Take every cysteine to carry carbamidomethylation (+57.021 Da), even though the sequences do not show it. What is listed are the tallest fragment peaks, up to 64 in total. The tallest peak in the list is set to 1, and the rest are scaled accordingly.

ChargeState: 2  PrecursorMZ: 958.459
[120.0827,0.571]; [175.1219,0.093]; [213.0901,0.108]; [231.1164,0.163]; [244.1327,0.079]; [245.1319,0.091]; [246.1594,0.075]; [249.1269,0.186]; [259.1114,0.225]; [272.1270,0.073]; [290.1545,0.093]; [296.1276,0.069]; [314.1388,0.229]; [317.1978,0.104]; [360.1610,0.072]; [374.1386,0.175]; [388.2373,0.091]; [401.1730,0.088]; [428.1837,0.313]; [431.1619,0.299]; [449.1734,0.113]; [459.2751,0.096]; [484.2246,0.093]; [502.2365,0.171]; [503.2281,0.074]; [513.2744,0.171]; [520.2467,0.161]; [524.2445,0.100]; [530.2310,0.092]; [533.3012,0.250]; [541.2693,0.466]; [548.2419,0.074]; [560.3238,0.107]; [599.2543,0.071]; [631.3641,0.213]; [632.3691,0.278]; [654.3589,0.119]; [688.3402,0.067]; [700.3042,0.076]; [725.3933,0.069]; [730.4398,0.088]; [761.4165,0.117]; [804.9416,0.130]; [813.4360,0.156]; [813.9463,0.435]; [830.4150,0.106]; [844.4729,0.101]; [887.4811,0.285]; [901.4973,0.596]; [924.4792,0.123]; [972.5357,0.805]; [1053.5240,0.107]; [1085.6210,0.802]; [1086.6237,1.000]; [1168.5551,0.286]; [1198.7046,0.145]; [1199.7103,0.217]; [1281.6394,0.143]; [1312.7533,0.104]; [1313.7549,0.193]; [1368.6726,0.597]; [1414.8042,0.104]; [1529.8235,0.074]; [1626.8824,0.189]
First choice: EFDGVSLDEYEVGSEIK
Posterior probability: 99%
Share of listed intensity explained: 30% | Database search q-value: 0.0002 | Protein: Large ribosomal subunit protein uL3 (rplC, A0A1D2JVA2) | Position in protein: 82-98 | Species: Brochothrix thermosphacta | Residues whose order the peaks leave open: E1-G4, G13-K17
Interpreted peaks: y12 1368.67 | Imm-F 120.08 | b4-H2O 431.16 | y10 1168.56 | y6 632.37 | y5 533.30 | b2-H2O 259.11 | a2 249.13 | b3-H2O 374.14 | a5 520.25 | y11 1281.64 | y8 924.48 | y7 761.42 | b4 449.17 | y9 1053.52 | b5-H2O 530.23 | int(GVS) 244.13 | b5 548.24 | int(DGV) 272.13
Likely also present: AAFPDTNIIAGNVATAAAAR [z=2] - y1 175.12 | y2 246.16 | b3 290.15 | y3 317.20 | y4 388.24 | y5 459.28 | b5 502.24 | y6 560.32 | y7 631.36 | b8 830.42 | y9 844.47 | y10 901.50 | y11 972.54 | y12 1085.62 | y13 1198.70 | y14 1312.75

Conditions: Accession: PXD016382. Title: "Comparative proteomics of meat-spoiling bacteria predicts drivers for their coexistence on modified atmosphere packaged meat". Conditions of this sample: material: bacterial cells; medium: meat simulation medium; time: exponential growth phase. Digestion protease: trypsin. Instrument: Q Exactive HF-X; fragmentation: HCD.